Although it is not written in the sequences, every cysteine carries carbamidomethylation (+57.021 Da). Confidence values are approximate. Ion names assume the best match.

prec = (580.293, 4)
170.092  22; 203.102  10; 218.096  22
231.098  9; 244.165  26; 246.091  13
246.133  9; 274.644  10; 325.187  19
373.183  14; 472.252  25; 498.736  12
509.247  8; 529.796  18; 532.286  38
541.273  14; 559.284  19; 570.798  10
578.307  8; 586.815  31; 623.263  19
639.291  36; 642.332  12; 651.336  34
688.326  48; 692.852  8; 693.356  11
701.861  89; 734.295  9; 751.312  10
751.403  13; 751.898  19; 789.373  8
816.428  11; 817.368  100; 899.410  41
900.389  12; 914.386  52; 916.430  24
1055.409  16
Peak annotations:
244.165	y2
529.796	y10++
586.815	y11++
651.336	y12++
701.861	y13++
751.403	y14++
373.183	b3
472.252	b4
559.284	b5
688.326	b6
817.368	b7
916.430	b8
509.247	b9++
578.307	y11-NH3++
642.332	y12-H2O++
692.852	y13-H2O++
541.273	b5-H2O
899.410	b8-NH3
789.373	a7
203.102	TE-CO internal
231.098	TE internal
693.356	y13-H2O++ iso1
Suggested sequence: RSEVSEEVTENGTEEAAKKPK (99%)
PTMs: none; Theoretical neutral mass: 2317.1397 Da; Explained intensity: 63%; Bonds covered: 10 of 20

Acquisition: Derived from Homo sapiens. Sample details: strain: HEK293T; material: cells. Proteolysis: trypsin. Acquired with HCD fragmentation.